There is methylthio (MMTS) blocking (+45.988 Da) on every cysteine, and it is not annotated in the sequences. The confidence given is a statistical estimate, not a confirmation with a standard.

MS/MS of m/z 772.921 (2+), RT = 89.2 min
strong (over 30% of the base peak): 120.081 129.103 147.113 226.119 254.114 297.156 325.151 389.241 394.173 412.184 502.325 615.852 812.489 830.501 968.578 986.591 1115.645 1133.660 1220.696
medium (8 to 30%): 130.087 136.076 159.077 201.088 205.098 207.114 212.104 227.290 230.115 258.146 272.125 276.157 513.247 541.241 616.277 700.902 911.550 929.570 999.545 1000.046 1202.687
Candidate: none found
Precursor neutral mass: 1543.827 Da

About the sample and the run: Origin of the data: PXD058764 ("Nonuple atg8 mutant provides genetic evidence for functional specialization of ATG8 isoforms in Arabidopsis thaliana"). The sample originates from Arabidopsis thaliana. Sample conditions: strain: Col-0; material: seedlings, 7-day-old; extract: streptavidin pull-down of biotinylated proteins, on-bead trypsin digest. enzyme=trypsin. The measurements used Orbitrap Exploris 480 as the mass spectrometer and HCD for fragmentation.